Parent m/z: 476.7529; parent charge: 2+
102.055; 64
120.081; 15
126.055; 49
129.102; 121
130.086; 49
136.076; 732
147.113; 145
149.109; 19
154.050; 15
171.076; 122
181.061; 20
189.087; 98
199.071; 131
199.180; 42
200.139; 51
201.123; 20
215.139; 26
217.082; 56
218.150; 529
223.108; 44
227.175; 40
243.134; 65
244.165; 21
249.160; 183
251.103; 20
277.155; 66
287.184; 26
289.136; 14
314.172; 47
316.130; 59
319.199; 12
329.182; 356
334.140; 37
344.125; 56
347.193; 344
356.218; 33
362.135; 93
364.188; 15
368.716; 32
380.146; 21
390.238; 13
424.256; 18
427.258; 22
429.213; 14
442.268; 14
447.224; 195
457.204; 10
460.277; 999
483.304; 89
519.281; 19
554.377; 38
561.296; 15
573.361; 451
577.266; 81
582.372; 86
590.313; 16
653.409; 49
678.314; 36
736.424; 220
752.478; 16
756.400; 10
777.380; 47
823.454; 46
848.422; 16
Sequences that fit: {"ESYIIEAK": 0.99}
Mods: none
Calculated mass: 951.4913 Da
Matched intensity: 82%
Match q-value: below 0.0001
Neutral mass: 951.491 Da
Stretches of unproven order: none
Fragment assignments: 147.113 [y1 +K]; 218.150 [y2 +A]; 347.193 [y3 +E]; 460.277 [y4 +I]; 573.361 [y5 +I]; 287.184 [y5^2]; 736.424 [y6 +Y]; 368.716 [y6^2]; 823.454 [y7 +S]; 217.082 [b2 +ES]; 380.146 [b3 +Y]; 129.102 [y1-H2O]; 130.086 [y1-NH3]; 200.139 [y2-H2O]; 201.123 [y2-NH3]; 329.182 [y3-H2O]; 442.268 [y4-H2O]; 199.071 [b2-H2O]; 362.135 [b3-H2O]; 102.055 [a1]; 189.087 [a2]; 199.180 [II-CO internal]; 215.139 [IE-CO internal]; 223.108 [SY-CO internal]; 227.175 [II internal]; 243.134 [IE internal]; 249.160 [YI-CO internal]; 251.103 [SY internal]; 277.155 [YI internal]; 314.172 [IEA internal]; 356.218 [IIE internal]; 364.188 [SYI internal]; 390.238 [YII internal]; 427.258 [IIEA internal]; 519.281 [YIIE internal]; 136.076 [imm(Y)]

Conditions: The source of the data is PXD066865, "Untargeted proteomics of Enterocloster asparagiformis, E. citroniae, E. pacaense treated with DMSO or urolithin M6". Sample conditions: material: cell lysate; treatment: vehicle (DMSO); time: 4 h. Proteins were digested with trypsin. Spectra were acquired on Orbitrap Fusion.